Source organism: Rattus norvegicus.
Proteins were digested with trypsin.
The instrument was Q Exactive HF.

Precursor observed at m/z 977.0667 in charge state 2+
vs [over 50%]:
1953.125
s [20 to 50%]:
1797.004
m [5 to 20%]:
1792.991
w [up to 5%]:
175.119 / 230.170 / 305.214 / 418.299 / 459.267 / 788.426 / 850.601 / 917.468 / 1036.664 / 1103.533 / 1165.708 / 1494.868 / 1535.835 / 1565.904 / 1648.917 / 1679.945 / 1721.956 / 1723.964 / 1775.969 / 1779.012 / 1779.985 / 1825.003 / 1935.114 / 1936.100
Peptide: [TMTpro]-IK[TMTpro]GEELSEANVR
Estimated confidence: 99%
Modified residues: a TMTpro tag on the N-terminus and a TMTpro tag on K2 | Chemical formula: C72[13C]14H147N19[15N]4O27 | Monoisotopic mass: 1952.1188 Da | Share of listed intensity explained: 63% | Bonds covered: 8 of 11 | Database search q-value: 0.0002
Marked peaks:
- y1, 175.12
- y4, 459.27
- y7, 788.43
- y8, 917.47
- y10, 1103.53
- y11, 1535.84
- b1, 418.30
- b2, 850.60
- b4, 1036.66
- b5, 1165.71
- b8, 1494.87
- b9, 1565.90
- b10, 1679.95
- b11, 1779.01
- p, 1953.13
- whole tag, 305.21